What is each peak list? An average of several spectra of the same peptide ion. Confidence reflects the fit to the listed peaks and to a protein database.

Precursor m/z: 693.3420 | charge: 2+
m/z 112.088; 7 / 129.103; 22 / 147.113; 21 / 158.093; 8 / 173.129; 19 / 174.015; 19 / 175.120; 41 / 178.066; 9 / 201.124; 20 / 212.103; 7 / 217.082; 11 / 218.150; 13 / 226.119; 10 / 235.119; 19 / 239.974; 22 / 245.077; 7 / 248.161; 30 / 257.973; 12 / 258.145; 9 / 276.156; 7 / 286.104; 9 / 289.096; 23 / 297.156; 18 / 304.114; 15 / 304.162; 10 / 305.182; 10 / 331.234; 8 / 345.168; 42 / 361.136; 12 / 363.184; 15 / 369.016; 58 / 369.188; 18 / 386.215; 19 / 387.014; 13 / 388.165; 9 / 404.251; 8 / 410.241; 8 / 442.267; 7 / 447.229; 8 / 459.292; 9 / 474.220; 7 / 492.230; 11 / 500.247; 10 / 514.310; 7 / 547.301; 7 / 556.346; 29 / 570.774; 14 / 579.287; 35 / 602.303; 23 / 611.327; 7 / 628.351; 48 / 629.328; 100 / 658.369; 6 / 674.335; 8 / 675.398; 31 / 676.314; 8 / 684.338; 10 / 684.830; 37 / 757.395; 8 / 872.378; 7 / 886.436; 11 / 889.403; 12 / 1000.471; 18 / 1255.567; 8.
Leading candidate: IDRDEENKPNR, probability 0.99
Peak identities: 628.351 = y5, 175.120 = y1, 684.830 = precursor-NH3++, 579.287 = y9++, 201.124 = a2, 386.215 = y3, 1000.471 = b8, 369.188 = y3-NH3, 570.774 = y9-NH3++, 492.230 = b8-NH3++, 886.436 = y7, 500.247 = b4, 684.338 = precursor-H2O++, 757.395 = y6, 158.093 = y1-NH3, 1255.567 = y10-NH3, 514.310 = y4, 872.378 = b7, 611.327 = y5-NH3, 112.088 = immonium R-NH3

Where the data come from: Sample species: Escherichia coli. Fragmentation: HCD.